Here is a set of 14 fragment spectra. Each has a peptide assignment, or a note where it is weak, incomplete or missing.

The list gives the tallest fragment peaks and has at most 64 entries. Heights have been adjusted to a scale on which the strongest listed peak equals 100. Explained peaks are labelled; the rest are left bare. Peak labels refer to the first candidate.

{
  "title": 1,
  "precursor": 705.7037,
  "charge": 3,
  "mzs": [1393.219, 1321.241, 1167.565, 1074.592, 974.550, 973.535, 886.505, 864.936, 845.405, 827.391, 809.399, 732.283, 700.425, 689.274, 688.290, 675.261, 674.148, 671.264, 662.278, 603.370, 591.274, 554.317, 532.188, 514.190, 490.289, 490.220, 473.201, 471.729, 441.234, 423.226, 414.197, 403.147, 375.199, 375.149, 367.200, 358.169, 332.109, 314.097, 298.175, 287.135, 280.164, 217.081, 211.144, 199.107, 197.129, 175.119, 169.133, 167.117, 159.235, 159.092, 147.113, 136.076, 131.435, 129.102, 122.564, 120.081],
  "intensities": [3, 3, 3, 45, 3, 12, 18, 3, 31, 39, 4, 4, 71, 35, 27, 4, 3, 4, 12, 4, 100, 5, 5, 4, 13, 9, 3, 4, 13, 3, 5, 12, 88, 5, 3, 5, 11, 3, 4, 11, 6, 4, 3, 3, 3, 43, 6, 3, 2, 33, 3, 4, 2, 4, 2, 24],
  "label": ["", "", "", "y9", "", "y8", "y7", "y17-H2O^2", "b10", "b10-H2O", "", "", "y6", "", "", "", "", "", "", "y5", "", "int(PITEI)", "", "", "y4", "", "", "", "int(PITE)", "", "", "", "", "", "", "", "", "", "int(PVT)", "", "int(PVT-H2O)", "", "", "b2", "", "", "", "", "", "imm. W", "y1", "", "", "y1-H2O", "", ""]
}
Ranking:
* TPLGSASSGSPVTSWPITEIK	0.90
Modified residues: none

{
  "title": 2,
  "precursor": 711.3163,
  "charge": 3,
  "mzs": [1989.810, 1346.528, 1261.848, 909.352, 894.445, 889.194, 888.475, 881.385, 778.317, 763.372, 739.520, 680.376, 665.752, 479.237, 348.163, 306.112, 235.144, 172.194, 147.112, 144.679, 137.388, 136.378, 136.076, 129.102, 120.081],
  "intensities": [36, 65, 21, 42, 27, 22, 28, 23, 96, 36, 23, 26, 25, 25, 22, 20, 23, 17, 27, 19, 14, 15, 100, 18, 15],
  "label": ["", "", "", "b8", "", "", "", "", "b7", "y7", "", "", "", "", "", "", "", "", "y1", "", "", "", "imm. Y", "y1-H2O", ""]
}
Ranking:
* SGHSVM(+15.99)YMVETMDVTDSVK	0.60

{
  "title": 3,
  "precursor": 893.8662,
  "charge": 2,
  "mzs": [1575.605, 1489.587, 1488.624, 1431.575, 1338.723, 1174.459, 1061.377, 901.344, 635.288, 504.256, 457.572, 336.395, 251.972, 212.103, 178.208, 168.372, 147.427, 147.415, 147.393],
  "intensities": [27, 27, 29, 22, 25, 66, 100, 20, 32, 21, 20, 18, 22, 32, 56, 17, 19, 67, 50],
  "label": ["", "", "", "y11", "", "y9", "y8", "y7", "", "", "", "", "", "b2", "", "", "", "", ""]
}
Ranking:
* NPSGAWLC(+57.02)YNDSSC(+57.02)R	0.90
Modified residues: carbamidomethylation on C8 and carbamidomethylation on C14

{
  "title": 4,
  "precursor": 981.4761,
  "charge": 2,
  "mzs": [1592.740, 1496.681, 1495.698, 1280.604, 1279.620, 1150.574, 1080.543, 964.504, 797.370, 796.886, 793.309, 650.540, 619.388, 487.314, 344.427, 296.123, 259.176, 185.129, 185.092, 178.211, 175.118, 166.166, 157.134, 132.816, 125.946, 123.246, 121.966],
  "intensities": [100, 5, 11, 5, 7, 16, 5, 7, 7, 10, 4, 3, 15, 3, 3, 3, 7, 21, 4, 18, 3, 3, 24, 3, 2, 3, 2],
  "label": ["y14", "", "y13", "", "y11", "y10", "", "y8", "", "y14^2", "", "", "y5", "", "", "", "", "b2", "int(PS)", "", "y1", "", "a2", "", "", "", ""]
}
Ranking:
* AIGQPSEEADETDFALLR	0.90
Modified residues: none

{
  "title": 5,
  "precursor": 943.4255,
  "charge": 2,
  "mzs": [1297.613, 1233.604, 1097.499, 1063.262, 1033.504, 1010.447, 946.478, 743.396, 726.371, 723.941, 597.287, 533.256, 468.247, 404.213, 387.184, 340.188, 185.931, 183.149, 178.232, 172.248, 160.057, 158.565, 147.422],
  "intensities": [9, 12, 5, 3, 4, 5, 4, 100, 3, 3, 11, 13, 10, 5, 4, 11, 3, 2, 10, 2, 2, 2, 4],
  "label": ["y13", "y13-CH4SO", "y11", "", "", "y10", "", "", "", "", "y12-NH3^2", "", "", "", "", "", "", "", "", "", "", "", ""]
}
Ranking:
* TDSDAVSLSGSSVDGM(+15.99)SVR	0.60

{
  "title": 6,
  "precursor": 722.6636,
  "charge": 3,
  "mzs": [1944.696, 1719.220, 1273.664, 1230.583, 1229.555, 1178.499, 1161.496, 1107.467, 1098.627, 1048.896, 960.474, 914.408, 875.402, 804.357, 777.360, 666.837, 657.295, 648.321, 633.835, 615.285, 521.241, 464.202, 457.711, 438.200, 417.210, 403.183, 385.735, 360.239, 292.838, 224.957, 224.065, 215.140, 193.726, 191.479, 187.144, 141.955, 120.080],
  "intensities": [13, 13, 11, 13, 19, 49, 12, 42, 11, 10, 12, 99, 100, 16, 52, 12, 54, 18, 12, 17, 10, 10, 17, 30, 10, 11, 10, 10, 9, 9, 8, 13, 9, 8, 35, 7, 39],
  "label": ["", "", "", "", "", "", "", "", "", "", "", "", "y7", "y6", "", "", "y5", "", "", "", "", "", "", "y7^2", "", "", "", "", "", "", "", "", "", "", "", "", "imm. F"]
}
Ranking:
* RMEHM(+15.99)PRAHEAFTSYMR	0.40
* RM(+15.99)EHMPRAHEAFTSYMR	0.20

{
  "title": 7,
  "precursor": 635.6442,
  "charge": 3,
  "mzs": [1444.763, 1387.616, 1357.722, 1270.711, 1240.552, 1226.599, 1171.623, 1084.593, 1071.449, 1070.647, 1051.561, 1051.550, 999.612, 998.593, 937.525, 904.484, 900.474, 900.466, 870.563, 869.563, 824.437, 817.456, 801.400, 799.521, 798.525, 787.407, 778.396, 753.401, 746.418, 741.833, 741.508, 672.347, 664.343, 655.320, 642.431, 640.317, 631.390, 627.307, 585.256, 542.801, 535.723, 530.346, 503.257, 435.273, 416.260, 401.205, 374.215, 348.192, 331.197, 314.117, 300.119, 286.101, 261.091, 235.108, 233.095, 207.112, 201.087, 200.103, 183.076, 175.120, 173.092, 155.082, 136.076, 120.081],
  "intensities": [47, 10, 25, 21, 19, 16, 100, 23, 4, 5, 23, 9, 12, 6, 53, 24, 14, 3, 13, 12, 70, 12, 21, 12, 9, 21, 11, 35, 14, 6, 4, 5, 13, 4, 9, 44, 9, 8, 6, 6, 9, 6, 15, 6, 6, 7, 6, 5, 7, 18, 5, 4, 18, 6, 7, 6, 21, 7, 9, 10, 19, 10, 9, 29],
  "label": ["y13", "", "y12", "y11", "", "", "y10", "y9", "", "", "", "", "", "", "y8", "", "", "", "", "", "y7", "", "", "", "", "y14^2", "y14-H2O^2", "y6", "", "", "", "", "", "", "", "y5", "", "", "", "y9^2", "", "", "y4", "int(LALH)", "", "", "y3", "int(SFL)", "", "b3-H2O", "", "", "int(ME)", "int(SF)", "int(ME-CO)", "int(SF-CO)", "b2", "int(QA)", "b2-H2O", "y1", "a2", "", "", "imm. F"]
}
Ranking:
* EAMESSVSFLALHEQAR	0.99
Modified residues: none

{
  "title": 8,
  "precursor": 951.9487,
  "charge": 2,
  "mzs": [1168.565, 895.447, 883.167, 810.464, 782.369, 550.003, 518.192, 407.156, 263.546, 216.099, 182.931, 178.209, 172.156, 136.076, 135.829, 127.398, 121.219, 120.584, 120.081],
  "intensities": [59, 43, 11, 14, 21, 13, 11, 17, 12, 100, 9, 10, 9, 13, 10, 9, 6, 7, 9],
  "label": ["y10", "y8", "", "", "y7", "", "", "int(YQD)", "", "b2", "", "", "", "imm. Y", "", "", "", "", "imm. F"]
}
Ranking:
* SQYQDIC(+57.02)ILDTTNFGK	0.90
Modified residues: carbamidomethylation on C7

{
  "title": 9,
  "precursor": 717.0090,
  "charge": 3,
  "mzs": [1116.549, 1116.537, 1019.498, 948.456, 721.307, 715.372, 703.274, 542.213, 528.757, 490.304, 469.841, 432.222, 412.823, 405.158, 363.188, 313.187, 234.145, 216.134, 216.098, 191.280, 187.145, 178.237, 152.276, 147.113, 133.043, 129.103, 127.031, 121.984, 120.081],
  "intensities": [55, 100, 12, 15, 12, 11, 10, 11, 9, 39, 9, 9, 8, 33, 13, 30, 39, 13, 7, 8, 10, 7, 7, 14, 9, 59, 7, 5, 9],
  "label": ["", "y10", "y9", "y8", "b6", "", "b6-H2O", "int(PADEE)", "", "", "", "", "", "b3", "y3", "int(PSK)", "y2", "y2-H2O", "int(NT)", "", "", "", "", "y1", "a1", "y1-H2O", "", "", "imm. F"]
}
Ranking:
* C(+57.02)PFNTTPSKPADEELVESK	0.90
Modified residues: carbamidomethylation on C1

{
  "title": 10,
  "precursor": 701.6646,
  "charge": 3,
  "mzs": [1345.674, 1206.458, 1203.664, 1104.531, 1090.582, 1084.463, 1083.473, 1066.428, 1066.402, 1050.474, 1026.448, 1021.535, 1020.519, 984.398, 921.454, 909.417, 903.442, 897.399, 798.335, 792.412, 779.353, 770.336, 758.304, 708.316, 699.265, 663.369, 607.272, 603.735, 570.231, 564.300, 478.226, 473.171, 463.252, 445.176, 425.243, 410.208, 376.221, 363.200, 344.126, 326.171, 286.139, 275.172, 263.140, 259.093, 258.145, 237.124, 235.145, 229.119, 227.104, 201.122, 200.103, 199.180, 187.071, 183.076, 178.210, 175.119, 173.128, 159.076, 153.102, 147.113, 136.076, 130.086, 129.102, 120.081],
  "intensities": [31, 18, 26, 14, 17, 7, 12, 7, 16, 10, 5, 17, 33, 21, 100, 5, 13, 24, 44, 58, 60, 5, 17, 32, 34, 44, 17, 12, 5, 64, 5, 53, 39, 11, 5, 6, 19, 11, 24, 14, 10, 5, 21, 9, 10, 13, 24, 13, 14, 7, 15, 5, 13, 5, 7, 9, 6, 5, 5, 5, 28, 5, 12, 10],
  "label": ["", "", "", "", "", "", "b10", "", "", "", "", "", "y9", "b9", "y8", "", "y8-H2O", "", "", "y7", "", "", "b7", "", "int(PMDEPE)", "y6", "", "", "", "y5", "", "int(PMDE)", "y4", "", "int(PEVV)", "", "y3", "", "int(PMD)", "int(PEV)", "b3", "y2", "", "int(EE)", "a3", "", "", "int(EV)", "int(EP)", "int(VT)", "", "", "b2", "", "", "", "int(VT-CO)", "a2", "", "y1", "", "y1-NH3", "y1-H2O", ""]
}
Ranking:
* ADVPMDEPEVVEEVTSTQK	0.99
Modified residues: none

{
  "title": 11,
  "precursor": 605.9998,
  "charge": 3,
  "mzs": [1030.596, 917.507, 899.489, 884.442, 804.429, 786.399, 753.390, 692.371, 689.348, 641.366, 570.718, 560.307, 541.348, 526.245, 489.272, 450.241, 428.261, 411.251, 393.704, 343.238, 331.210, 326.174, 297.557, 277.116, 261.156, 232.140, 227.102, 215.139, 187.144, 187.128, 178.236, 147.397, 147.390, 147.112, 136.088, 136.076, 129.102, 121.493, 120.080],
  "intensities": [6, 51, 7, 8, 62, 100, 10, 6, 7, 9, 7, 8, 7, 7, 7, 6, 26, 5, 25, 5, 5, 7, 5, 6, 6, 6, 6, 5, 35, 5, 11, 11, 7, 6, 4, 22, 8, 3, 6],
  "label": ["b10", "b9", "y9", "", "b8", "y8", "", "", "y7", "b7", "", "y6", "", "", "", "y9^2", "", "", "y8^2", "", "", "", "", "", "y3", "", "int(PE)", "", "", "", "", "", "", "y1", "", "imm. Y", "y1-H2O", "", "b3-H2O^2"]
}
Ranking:
* KGADGLVYILPEEGIGGK	0.90
Modified residues: none

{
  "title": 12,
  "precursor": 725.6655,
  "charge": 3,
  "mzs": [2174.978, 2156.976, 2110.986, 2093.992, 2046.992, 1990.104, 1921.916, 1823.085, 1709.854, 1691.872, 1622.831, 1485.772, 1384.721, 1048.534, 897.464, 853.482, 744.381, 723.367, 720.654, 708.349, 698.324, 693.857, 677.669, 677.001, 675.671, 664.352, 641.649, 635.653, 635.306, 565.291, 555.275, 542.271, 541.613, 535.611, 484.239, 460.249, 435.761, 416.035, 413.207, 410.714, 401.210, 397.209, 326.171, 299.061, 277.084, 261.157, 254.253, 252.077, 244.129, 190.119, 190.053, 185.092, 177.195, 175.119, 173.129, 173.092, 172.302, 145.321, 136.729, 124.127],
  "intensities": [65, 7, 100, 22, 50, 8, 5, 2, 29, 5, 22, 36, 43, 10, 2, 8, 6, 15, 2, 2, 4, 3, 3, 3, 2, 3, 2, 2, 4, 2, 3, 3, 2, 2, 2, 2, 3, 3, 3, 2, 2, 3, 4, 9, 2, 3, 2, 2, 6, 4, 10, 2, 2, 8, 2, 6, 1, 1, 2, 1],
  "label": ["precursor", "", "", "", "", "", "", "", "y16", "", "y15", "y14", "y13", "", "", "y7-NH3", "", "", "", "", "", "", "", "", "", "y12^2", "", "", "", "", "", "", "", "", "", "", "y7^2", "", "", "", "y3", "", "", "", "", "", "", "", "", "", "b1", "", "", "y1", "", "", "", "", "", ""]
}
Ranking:
* (+42.01)-M(+15.99)EM(+15.99)SHTGGAEAESLLRPER	0.99
Modified residues: acetylation on the N-terminus, oxidation on M1 and oxidation on M3

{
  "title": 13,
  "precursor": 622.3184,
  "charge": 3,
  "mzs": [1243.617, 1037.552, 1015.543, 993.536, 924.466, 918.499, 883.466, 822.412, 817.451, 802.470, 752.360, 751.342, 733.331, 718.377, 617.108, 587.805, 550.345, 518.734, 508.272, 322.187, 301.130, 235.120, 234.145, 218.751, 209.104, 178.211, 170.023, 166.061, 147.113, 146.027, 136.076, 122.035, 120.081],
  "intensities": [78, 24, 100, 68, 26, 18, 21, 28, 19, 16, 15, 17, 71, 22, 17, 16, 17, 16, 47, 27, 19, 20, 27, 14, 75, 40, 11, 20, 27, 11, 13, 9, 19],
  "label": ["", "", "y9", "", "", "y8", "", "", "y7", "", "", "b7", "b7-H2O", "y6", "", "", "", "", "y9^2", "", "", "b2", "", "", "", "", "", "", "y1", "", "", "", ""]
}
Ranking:
* HPLNSDSVPTVENNLTK	0.90
Modified residues: none

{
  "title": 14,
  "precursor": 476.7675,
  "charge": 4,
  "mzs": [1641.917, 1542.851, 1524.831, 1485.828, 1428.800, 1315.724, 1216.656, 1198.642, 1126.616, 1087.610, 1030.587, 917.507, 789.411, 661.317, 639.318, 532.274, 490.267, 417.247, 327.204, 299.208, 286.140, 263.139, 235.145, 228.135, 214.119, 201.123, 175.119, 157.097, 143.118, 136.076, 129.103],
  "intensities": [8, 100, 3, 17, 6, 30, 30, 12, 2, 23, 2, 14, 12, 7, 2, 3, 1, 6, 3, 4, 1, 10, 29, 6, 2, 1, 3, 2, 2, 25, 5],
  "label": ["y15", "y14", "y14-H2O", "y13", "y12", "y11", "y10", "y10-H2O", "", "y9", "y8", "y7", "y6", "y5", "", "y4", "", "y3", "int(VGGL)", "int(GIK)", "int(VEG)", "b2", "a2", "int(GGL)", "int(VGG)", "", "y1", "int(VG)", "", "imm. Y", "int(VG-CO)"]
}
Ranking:
* VYVGGLVEGIKKEDLER	0.99
Modified residues: none

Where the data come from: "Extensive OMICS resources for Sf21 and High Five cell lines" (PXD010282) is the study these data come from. The study covers Spodoptera frugiperda and Trichoplusia ni. Peptides were produced with trypsin as the protease. Fragment peaks have been charge-reduced to 1+ wherever their charge could be determined.